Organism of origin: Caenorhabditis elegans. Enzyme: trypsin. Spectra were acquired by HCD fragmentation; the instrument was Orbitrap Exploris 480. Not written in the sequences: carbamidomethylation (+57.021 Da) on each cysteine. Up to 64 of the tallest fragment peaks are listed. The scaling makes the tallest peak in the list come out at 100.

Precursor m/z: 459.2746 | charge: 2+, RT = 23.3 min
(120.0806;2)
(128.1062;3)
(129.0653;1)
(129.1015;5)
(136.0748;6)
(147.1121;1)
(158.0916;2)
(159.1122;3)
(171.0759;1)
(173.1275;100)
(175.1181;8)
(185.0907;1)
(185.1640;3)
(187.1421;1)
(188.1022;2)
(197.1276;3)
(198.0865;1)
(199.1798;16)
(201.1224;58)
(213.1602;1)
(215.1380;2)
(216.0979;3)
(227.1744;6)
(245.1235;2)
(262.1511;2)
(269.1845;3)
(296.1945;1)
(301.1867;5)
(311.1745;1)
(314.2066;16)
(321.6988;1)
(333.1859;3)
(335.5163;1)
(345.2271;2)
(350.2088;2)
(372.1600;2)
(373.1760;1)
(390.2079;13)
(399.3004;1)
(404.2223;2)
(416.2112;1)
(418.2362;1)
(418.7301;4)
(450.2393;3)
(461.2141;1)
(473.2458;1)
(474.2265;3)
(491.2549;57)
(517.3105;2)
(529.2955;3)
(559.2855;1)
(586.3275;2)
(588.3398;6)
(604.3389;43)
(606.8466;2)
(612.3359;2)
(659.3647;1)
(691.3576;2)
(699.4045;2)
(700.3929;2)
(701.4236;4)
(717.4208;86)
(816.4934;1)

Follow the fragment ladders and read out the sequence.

Precursor m/z = 459.2746, charge = 2+, neutral mass = 916.535 Da.

y-ion series, C-terminus onward, starting at 19.018 (water plus a proton):
y1 175.1181: +156.1003 = R
y2 262.1511: +87.0330 = S
y3 333.1859: +71.0348 = A
y4 390.2079: +57.0220 = G
y5 491.2549: +101.0470 = T
y6 604.3389: +113.0840 = L/I
y7 717.4208: +113.0819 = L/I
y8 816.4934: +99.0726 = V
Step from the final y ion to the whole peptide (MH+): 101.05 = T

Series: b; read from: N-terminus; start: a proton (1.007):
b2 201.1224: +200.1151 = a gap that may be L/I + S, or T + V (this step gives no order)
b3 314.2066: +113.0842 = L/I

Record: peptide TVLITGASR, matched; mass 916.534 Da, calculated. The ladders do not distinguish L from I.

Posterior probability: 99%
Peak labels: 173.1275 a2, 717.4208 y7, 201.1224 b2, 491.2549 y5, 604.3389 y6, 199.1798 int LI-CO, 314.2066 b3, 390.2079 y4, 175.1181 y1, 227.1744 int LI, 474.2265 y5-NH3, 333.1859 y3, 197.1276 int IT-H2O, 185.1640 int VL-CO, 216.0979 int GAS, 215.1380 int IT, 262.1511 y2, 350.2088 y7-H2O++, 245.1235 y2-NH3, 700.3929 y7-NH3, 699.4045 y7-H2O, 158.0916 y1-NH3, 586.3275 y6-H2O, 473.2458 y5-H2O, 187.1421 int IT-CO, 296.1945 b3-H2O, 129.0653 int GA, 816.4934 y8, 213.1602 int VL, 198.0865 int GAS-H2O